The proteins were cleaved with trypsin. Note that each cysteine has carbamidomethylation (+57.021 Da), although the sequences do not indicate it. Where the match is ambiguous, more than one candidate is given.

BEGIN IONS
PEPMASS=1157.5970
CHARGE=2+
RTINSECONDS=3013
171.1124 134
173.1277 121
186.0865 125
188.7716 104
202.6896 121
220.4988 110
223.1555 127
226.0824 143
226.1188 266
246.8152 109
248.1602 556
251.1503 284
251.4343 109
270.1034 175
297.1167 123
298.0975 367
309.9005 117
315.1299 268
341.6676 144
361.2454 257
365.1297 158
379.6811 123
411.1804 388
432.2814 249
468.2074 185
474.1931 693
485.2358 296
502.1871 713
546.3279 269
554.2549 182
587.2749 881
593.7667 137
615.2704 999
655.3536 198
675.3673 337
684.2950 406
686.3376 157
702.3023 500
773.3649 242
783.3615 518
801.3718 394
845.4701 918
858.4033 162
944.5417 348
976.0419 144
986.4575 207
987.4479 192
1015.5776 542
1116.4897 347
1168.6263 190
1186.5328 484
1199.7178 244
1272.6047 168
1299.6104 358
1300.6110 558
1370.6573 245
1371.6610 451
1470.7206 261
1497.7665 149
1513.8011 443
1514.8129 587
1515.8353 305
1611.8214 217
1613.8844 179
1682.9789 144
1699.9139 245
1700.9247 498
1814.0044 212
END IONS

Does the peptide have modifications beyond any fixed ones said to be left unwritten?
Nope.

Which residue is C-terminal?
It is lysine (K).

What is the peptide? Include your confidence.
GFCHLSVGQEAIAVGIENAITK - almost certain, 99%

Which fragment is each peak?
615.27 [b5]; 845.47 [y8]; 587.27 [a5]; 502.19 [b4]; 474.19 [a4]; 1514.81 [y15 iso1]; 1300.61 [b12 iso1]; 248.16 [y2]; 1015.58 [y10]; 783.36 [b7-H2O]; 702.30 [b6]; 1700.92 [y17 iso1]; 1186.53 [b11]; 1513.80 [y15]; 684.30 [b6-H2O]; 801.37 [b7]; 411.18 [internal CHL]; 298.10 [internal CH]; 1299.61 [b12]; 944.54 [y9]; 675.37 [y6]; 251.15 [internal HL]; 546.33 [y5]; 315.13 [internal GQE]; 361.25 [y3]; 432.28 [y4]; 1699.91 [y17]; 1370.66 [b13]; 1199.72 [y12]; 986.46 [b9]; 270.10 [internal CH-CO]; 858.40 [b8]; 365.13 [b3]; 593.77 [b11 2+]; 171.11 [internal AV]; 223.16 [internal HL-CO]; 186.09 [internal GQ]; 297.12 [internal GQE-H2O]

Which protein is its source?
Pyruvate dehydrogenase E1 component subunit alpha, mitochondrial (PDA1, P16387), residues 109 to 130.

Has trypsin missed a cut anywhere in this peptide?
No, none.

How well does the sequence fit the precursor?
The deviation from the calculated m/z of 1157.5966 is +0.3 ppm.

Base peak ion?
m/z 615.2704: b5, the first 5 residues (GFCHL), charge 1+.